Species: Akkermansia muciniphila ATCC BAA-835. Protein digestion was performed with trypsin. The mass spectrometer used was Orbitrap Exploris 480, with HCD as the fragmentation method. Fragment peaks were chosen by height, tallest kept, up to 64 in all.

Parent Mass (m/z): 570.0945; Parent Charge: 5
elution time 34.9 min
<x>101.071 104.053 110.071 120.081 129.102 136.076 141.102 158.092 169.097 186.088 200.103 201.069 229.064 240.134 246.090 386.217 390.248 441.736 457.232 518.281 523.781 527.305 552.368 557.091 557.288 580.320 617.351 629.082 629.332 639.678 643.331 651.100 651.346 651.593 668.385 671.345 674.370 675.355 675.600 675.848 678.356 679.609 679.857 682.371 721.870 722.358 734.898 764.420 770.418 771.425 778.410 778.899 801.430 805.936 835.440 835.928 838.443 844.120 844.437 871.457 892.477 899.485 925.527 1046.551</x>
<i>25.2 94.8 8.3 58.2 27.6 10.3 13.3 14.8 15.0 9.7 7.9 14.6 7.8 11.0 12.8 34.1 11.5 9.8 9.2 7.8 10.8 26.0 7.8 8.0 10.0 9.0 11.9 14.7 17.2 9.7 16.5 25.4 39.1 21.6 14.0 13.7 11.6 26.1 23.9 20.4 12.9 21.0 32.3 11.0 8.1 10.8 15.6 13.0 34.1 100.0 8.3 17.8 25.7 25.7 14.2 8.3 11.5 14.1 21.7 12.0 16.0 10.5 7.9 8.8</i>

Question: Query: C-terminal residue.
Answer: Lysine, symbol K.

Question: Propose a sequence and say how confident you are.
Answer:
1. MNAQDELKIRDMEILFQPFHSRK (confidence 99%)

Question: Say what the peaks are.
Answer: Q immonium (101.07); M immonium (104.05); H immonium (110.07); F immonium (120.08); y(1)-H2O (129.10); b(2)-NH3 (229.06); b(2) (246.09); y(6)(2+) (386.22); y(3) (390.25); y(7)-NH3(2+) (441.74); y(8)(2+) (523.78); y(4) (527.31); y(9)(2+) (580.32); y(15)(3+) (639.68); y(5) (674.37); y(16)(3+) (682.37); y(6) (771.43); y(19)(3+) (801.43); y(20)(3+) (844.12); y(7) (899.49); y(8) (1046.55)